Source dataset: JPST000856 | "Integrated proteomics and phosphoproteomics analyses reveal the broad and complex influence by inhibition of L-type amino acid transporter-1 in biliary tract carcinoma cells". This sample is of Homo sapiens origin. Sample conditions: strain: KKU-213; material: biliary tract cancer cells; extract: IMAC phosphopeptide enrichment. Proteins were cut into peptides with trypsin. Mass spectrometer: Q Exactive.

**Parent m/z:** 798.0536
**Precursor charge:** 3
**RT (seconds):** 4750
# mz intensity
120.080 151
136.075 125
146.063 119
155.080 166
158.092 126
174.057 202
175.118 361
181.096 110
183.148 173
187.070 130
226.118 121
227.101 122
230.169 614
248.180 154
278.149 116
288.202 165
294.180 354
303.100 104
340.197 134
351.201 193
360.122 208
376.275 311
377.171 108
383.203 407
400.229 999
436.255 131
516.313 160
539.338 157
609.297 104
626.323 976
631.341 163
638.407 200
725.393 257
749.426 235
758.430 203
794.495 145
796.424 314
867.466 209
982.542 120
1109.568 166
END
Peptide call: (ac)-MEGPLT(ph)PPPLQGGGAAAVPEPGAR - 90%
Elemental formula: C101H163N28O35PS | Calculated mass: 2391.1294 Da | Error: +4.0 ppm | Explained intensity: 56% | Measured neutral mass: 2391.139 Da
Peak labels:
175.118 → y1 +R
400.229 → y4 +PGA
626.323 → y6 +PE
725.393 → y7 +V
796.424 → y8 +A
867.466 → y9 +A
1109.568 → y13
174.057 → b1 +(ac)-M
303.100 → b2 +E
360.122 → b3 +G
158.092 → y1-NH3
383.203 → y4-NH3
609.297 → y6-NH3
146.063 → a1
155.080 → int(GP)
187.070 → int(EG)
226.118 → int(PGA)
227.101 → int(PE)
436.255 → int(PPLQ)